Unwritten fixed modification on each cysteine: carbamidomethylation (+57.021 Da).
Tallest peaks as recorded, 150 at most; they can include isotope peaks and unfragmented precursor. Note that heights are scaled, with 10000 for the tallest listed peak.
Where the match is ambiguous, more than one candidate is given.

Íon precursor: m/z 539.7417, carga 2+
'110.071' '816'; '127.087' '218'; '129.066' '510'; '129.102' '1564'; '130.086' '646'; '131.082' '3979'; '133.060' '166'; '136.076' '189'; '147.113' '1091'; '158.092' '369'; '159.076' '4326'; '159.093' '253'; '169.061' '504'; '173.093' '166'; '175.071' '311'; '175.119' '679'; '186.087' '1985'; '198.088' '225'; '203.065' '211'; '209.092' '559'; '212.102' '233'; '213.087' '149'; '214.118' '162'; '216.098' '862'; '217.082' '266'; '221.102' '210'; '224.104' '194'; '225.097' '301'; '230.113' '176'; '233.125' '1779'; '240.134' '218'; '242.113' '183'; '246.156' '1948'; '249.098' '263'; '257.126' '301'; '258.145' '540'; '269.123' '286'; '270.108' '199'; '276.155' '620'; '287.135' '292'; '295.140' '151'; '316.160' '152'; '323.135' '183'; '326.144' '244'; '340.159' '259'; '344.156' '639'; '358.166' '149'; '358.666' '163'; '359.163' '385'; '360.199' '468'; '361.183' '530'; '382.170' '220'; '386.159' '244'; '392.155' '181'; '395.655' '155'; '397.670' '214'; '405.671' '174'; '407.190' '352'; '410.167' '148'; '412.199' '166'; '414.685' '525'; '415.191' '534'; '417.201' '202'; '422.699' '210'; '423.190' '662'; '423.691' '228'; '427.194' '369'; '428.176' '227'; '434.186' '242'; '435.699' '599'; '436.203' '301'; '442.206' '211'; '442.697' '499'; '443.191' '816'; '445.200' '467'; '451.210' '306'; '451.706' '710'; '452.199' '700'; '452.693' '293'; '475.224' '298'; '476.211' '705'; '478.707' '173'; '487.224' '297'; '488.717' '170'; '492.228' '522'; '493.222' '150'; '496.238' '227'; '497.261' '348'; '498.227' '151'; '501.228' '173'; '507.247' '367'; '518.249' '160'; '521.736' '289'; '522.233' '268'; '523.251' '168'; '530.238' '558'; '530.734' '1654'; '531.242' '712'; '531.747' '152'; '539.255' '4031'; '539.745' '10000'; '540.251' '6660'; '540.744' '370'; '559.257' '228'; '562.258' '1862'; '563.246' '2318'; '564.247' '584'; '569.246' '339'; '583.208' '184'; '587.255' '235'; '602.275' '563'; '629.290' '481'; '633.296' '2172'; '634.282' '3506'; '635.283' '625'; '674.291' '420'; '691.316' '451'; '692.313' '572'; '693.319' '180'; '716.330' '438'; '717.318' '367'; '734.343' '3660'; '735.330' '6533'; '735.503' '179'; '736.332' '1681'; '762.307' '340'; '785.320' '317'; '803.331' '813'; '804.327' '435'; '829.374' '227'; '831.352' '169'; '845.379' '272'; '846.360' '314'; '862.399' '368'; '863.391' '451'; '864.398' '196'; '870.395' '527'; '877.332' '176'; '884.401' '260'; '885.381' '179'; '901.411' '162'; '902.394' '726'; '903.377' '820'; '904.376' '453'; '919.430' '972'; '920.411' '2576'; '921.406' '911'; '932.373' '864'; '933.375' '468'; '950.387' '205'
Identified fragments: 539.75 -> precursor^2; 540.25 -> precursor^2 M+1; 735.33 -> y7; 159.08 -> b2; 131.08 -> a2; 634.28 -> y6; 920.41 -> y9; 563.25 -> y5; 186.09 -> int GQ; 246.16 -> y2; 736.33 -> y7 M+1; 530.73 -> precursor-H2O^2; 216.10 -> b3; 903.38 -> y9-NH3; 902.39 -> y9-H2O; 451.71 -> y9-H2O^2; 476.21 -> y4; 452.20 -> y9-NH3^2; 175.12 -> y1; 423.19 -> y8-H2O^2; 344.16 -> b4; 635.28 -> y6 M+1; 564.25 -> y5 M+1; 361.18 -> y3; 129.07 -> int AG; 445.20 -> b5; 904.38 -> y9-NH3 M+1; 863.39 -> y8; 359.16 -> y7-H2O^2; 427.19 -> b5-H2O; 158.09 -> y1-NH3; 717.32 -> y7-H2O; 846.36 -> y8-NH3; 175.07 -> int SD-CO; 257.13 -> int AGQ; 487.22 -> y10-H2O^2; 287.14 -> int GQT; 269.12 -> int GQT-H2O; 845.38 -> y8-H2O; 326.14 -> b4-H2O; 212.10 -> int QT-H2O; 423.69 -> y8-H2O^2 M+1; 428.18 -> b5-NH3; 198.09 -> b3-H2O; 203.07 -> int SD; 864.40 -> y8 M+1; 230.11 -> int QT; 173.09 -> int TA; 316.16 -> a4; 498.23 -> b6-H2O
Shortlist:
1. SAGQTASDN(+0.98)AR, 0.95
Calculated monoisotopic mass: 1077.4687 Da
Mass error: +0.2 ppm
Intensity explained: 57%
Bond coverage: 9 of 10
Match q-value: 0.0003
Measured neutral mass: 1077.469 Da
Order not shown by the fragments: S1-A2

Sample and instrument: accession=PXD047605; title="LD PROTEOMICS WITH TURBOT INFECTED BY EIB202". The sample derives from Scophthalmus maximus. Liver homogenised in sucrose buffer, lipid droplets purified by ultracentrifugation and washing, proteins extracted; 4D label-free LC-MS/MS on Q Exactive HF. Sample details: material: liver lipid droplets; time: 48 hours post-injection; treatment: PBS injection (control). Enzyme used for proteolysis: trypsin. Spectra were acquired by HCD fragmentation; the instrument was Q Exactive HF.